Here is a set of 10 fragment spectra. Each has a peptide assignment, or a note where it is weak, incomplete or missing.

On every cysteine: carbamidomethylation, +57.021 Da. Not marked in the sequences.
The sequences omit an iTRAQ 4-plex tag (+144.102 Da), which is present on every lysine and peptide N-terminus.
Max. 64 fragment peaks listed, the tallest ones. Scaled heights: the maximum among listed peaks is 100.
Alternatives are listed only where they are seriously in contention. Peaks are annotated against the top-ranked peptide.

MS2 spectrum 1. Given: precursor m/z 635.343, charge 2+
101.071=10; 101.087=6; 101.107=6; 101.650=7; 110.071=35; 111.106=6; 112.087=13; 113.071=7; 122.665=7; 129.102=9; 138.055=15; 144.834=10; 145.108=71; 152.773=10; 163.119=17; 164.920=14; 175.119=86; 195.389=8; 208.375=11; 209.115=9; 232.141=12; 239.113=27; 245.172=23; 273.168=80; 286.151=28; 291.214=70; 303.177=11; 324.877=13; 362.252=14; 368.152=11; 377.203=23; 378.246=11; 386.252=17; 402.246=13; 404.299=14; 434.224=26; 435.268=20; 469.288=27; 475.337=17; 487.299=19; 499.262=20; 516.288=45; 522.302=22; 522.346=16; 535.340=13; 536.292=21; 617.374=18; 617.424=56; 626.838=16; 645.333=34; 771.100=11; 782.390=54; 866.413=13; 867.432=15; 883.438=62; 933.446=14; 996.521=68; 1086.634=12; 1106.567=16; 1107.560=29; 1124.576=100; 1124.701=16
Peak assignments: {"imm. Q": 101.071, "imm. H": 110.071, "imm. R-NH3": 112.087, "cleaved tag": 145.108, "y1": 175.119, "int. TH": 239.113, "a1": 245.172, "b1": 273.168, "y2-NH3": 286.151, "y2": 303.177, "b5^2": 377.203, "b2": 386.252, "y3": 402.246, "b6^2": 434.224, "b3-H2O": 469.288, "b3": 487.299, "y4-NH3": 499.262, "y4": 516.288, "y5": 645.333, "y6": 782.390, "y7-NH3": 866.413, "y7": 883.438, "y8": 996.521}
Candidates:
  QLTHENVQR at M+1 | secure
Theoretical neutral mass: 1267.6755 Da
Protein match: Splicing factor 3A subunit 3 (Sf3a3, Q9D554)

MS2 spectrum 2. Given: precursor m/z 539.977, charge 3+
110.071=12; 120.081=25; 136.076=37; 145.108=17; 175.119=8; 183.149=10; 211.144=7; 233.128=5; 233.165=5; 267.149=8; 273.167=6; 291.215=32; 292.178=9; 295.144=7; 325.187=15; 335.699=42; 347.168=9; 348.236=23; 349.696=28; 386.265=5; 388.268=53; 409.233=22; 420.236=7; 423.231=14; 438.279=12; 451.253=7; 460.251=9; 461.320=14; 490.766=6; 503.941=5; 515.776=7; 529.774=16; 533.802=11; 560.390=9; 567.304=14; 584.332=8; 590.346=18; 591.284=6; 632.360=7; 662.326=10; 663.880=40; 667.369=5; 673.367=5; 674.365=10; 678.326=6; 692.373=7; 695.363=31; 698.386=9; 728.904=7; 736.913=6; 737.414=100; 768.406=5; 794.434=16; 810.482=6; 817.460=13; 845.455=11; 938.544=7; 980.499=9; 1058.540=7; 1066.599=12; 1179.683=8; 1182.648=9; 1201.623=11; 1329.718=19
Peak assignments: {"imm. F": 120.081, "cleaved tag": 145.108, "y1": 291.215, "b1": 292.178, "y2": 348.236, "y3": 461.320, "y8^2": 533.802, "y4": 560.390, "y9^2": 590.346, "y10^2": 663.880, "y6": 810.482, "y7": 938.544, "b7": 1058.540, "y8": 1066.599, "y9": 1179.683}
Candidates:
  FFIQQVEVLGK and a sodium ion in place of a proton (+21.982 Da), position not fixed by the fragments | probable
Protein match: Zona pellucida-binding protein 1 (Zpbp, Q62522)

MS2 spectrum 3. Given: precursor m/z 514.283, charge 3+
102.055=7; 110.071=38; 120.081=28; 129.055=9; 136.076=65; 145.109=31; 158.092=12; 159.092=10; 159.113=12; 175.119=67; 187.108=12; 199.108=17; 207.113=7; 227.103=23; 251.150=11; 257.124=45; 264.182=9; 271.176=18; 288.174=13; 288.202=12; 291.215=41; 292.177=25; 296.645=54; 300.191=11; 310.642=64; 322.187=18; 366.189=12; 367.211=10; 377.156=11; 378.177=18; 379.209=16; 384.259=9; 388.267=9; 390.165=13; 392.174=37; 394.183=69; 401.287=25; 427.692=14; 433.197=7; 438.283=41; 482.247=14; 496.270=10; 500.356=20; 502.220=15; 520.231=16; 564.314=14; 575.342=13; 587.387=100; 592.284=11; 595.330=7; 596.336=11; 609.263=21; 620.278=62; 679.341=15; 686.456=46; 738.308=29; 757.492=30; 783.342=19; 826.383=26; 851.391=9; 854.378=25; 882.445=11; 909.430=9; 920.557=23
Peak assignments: {"imm. E": 102.055, "imm. H": 110.071, "imm. F": 120.081, "imm. Y": 136.076, "cleaved tag": 145.109, "y3^2": 288.174, "y1": 291.215, "y2": 438.283, "y3": 575.342, "b4": 609.263, "b5": 738.308, "b6": 851.391}
Candidates:
  GYEDEILHFK at M+2 | uncertain

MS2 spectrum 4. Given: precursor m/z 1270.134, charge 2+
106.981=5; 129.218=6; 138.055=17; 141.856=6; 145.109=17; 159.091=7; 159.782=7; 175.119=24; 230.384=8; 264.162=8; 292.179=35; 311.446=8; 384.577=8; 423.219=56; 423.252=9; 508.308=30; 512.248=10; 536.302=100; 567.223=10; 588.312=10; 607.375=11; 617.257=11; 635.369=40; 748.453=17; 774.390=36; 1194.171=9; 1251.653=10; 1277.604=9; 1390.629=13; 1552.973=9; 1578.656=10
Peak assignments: {"cleaved tag": 145.109, "imm. W": 159.091, "y1": 175.119, "b1": 292.179, "b2": 423.219, "a3": 508.308, "b3": 536.302, "y5": 588.312, "a4": 607.375, "int. PEQFD": 617.257, "b4": 635.369, "b5": 748.453, "y6": 774.390, "y11": 1390.629}
Candidates:
  FMLVLASNQPEQFDWAINDR at M+1 | probable
Theoretical neutral mass: 2537.2495 Da
Protein match: ATPase family AAA domain-containing protein 3A (Atad3a, Q925I1)

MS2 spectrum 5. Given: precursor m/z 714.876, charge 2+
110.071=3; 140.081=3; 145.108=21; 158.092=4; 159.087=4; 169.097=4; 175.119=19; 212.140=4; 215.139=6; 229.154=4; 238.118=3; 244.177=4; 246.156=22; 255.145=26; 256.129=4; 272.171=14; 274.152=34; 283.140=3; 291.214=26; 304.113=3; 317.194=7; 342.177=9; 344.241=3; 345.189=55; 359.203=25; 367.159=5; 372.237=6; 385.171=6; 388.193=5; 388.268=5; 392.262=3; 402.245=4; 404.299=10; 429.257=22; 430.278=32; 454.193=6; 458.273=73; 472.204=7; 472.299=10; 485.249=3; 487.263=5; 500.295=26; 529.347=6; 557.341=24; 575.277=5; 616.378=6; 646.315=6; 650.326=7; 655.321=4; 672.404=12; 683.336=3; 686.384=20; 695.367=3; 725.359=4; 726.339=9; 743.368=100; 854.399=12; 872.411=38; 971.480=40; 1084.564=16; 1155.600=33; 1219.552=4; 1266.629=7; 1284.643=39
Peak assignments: {"cleaved tag": 145.108, "y1-NH3": 158.092, "int. PA": 169.097, "y1": 175.119, "int. PAS-H2O": 238.118, "a1": 246.156, "y2-NH3": 255.145, "int. PAS": 256.129, "y2": 272.171, "b1": 274.152, "int. SES": 304.113, "a2": 317.194, "y3-NH3": 342.177, "b2": 345.189, "y3": 359.203, "int. EPAS": 385.171, "a3": 430.278, "b3": 458.273, "int. PASES": 472.204, "a4": 529.347, "b4": 557.341, "y5": 575.277, "y6": 646.315, "b5": 686.384, "y7-H2O": 725.359, "y7-NH3": 726.339, "y7": 743.368, "y8-H2O": 854.399, "y8": 872.411, "y9": 971.480, "y10": 1084.564, "y11": 1155.600}
Candidates:
  EALVEPASESPR | secure
Theoretical neutral mass: 1427.7378 Da
Protein match: Na(+)/H(+) exchange regulatory cofactor NHE-RF1 (Nherf1, P70441)

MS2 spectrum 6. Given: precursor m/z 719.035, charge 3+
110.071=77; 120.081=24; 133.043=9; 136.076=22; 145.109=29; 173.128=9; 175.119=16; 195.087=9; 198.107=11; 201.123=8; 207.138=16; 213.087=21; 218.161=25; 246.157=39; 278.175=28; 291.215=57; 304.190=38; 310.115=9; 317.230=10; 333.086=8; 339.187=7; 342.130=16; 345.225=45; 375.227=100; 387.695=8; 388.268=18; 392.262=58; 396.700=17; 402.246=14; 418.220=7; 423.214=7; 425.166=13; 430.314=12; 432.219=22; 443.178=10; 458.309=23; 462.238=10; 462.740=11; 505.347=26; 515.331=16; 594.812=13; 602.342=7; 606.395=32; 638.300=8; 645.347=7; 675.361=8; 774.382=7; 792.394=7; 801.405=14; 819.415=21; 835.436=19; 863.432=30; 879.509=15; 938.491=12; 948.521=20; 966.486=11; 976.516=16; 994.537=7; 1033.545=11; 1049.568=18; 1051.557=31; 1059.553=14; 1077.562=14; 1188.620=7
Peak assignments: {"imm. H": 110.071, "imm. F": 120.081, "imm. C(cam)": 133.043, "cleaved tag": 145.109, "int. HG": 195.087, "a1": 218.161, "b1": 246.157, "y1": 291.215, "int. HGD": 310.115, "a2": 317.230, "int. GDC": 333.086, "b2": 345.225, "y2": 392.262, "a3": 430.314, "b3": 458.309, "y3": 505.347, "b4": 515.331, "y9^2": 594.812, "y4": 606.395, "b11^2": 638.300, "b5": 675.361, "b7-H2O": 801.405, "b7": 819.415, "y6": 879.509, "a8": 938.491, "b8": 966.486, "y7": 994.537, "y8-H2O": 1033.545, "y8": 1051.557, "y9": 1188.620}
Candidates:
  TVIGCSGFHGDCLTLTK at M+1 | secure
Theoretical neutral mass: 2153.0853 Da
Protein match: Proteasome subunit beta type-1 (Psmb1, O09061)

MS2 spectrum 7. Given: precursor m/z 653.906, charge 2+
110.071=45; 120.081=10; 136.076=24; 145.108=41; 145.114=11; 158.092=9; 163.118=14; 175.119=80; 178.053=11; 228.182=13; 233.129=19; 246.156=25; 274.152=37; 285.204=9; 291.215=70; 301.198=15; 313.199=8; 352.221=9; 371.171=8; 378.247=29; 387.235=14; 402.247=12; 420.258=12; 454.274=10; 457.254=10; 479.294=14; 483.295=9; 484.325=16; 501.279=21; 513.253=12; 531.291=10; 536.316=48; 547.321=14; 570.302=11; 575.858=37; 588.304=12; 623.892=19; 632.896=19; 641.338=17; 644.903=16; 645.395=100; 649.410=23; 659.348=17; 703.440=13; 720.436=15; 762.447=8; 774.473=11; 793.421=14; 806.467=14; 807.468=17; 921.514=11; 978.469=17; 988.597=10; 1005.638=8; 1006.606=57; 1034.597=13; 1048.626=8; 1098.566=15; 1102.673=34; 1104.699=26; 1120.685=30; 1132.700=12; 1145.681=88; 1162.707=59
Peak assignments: {"cleaved tag": 145.108, "y1-NH3": 158.092, "y1": 175.119, "a2": 285.204, "b2": 313.199, "b4": 457.254, "y4": 484.325, "p-H2O^2": 644.903, "p-NH3^2": 645.395, "b7-NH3": 806.467, "y10-NH3": 1048.626, "a10": 1104.699, "b10": 1132.700}
Candidates:
  PASGPIRPIVR | favoured

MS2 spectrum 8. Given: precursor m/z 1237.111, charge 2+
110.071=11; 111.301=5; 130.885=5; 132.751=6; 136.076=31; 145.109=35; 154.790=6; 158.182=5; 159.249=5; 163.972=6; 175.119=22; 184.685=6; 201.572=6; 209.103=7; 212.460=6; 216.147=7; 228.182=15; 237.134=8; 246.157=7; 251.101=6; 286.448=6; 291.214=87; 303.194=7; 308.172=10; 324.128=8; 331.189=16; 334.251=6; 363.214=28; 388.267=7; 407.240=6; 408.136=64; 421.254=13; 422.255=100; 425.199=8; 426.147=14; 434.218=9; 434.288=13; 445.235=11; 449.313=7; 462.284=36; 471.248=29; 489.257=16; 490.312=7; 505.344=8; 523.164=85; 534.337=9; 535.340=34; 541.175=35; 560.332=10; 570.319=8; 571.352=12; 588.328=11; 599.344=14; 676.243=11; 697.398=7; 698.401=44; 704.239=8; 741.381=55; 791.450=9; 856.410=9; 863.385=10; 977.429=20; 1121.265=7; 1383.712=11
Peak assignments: {"imm. H": 110.071, "cleaved tag": 145.109, "y1": 175.119, "a1": 303.194, "b1": 331.189, "y3": 434.218, "b3-H2O": 471.248, "b3": 489.257, "a4": 560.332, "b4-H2O": 570.319, "b4": 588.328, "y6": 741.381, "y7": 856.410, "b6": 863.385, "b7": 977.429}
Candidates:
  WGTVCDNLWNLLDAHVVCR at M+1 | secure
Theoretical neutral mass: 2471.1960 Da
Protein match: Galectin-3-binding protein (Lgals3bp, Q07797)

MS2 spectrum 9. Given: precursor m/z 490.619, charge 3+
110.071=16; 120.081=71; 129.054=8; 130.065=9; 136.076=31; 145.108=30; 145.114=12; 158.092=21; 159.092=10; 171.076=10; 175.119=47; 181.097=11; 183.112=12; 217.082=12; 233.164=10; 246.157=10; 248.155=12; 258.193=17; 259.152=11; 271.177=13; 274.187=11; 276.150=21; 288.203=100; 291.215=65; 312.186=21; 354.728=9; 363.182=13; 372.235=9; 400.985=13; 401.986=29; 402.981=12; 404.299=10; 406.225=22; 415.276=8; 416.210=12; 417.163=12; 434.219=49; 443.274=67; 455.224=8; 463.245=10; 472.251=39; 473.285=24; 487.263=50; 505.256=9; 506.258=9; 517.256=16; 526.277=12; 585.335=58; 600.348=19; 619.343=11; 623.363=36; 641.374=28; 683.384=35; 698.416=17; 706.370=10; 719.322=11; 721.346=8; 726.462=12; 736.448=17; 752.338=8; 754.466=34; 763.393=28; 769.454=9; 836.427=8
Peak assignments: {"cleaved tag": 145.108, "y1-NH3": 158.092, "y1": 175.119, "b1": 259.152, "y2-NH3": 271.177, "y2": 288.203, "b2": 372.235, "y4-NH3": 455.224, "y4": 472.251, "b3": 487.263, "y5": 585.335, "b4": 600.348, "b5-H2O": 683.384, "y6": 698.416, "y7": 769.454}
Candidates:
  NIDLTAIISD(-18.01)LR | uncertain
  NIDLTAIIS(-18.01)DLR | uncertain
Too few site-determining ions to place the modification firmly.
Protein match: Outer dense fiber protein 2 (Odf2, A3KGV1)

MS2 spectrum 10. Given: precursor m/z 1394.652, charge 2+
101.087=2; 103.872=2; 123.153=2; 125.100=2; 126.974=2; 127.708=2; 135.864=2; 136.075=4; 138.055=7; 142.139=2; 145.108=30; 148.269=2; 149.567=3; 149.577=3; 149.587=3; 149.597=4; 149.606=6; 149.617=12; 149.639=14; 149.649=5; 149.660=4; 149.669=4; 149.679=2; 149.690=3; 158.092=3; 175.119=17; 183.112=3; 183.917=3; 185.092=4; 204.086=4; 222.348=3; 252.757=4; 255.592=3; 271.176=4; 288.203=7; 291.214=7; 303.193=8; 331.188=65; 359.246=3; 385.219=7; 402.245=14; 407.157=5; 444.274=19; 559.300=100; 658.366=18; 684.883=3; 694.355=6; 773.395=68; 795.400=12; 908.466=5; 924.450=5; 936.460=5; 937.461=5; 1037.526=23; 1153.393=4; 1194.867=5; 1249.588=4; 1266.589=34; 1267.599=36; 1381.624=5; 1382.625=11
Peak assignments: {"imm. Y": 136.075, "cleaved tag": 145.108, "y1-NH3": 158.092, "y1": 175.119, "int. PS": 185.092, "y2-NH3": 271.176, "y2": 288.203, "a1": 303.193, "b1": 331.188, "y3-NH3": 385.219, "y3": 402.245, "int. YEN": 407.157, "b2": 444.274, "b3": 559.300, "b4": 658.366, "y5": 694.355, "b5": 773.395, "y6": 795.400, "a6": 908.466, "y7": 924.450, "b6": 936.460, "b6+i": 937.461, "y8": 1037.526, "y11": 1266.589, "y11+i": 1267.599, "y12": 1381.624}
Candidates:
  WIDVDYPSSSIN(+0.98)GGDIETYENIR | probable
Theoretical neutral mass: 2787.2997 Da
Protein match: Mucin-2 (Muc5b, E9Q5I3)

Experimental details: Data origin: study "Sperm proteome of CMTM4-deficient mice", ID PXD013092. This sample is of Mus musculus origin. The sample: material: sperm; itraq mix: Cmtm4 knockout and wild type. Proteolysis: trypsin. Instrument for these spectra: Q Exactive.